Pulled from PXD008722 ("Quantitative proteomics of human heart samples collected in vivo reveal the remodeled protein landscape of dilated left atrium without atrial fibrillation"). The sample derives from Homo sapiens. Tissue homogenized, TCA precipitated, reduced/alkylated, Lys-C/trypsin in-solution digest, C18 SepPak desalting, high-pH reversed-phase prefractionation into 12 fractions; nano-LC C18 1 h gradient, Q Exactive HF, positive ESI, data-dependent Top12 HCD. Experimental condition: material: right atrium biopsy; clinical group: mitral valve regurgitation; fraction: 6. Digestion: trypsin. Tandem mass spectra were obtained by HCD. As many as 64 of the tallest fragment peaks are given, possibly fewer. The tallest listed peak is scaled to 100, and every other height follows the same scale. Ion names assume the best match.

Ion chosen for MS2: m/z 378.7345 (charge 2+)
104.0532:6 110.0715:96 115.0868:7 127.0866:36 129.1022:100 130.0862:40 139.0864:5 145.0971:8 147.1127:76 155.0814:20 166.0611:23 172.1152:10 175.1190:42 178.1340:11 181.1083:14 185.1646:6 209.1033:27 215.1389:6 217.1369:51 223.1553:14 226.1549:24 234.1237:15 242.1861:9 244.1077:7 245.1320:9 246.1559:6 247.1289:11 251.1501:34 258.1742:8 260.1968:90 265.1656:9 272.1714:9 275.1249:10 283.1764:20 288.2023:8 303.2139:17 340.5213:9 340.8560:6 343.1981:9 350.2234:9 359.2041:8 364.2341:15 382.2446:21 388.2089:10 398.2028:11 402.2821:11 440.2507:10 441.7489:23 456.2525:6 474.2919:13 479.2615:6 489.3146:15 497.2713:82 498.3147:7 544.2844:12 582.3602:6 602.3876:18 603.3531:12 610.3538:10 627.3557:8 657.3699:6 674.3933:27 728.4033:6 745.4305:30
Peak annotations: 127.09 a2+, 129.10 y1-H2O+, 130.09 y1-NH3+, 147.11 y1+, 155.08 b2+, 242.19 y2-H2O+, 260.20 y2+, 265.17 b3-H2O+, 283.18 b3+, 343.20 internal KVD, 350.22 y6++, 364.23 b4-H2O+, 382.24 b4+, 440.25 internal PKVD, 474.29 y4+, 479.26 b5-H2O+, 497.27 b5+, 582.36 a6+, 602.39 y5+, 610.35 b6+
Ranking:
  GPKVDIK - 99%
Elemental formula: C34H61N9O10
Calculated mass: 755.4541 Da
Mass error: +0.4 ppm
Bonds covered: 6 of 6
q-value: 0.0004
Organism: Homo sapiens
Precursor neutral mass: 755.454 Da
Order taken from the database: none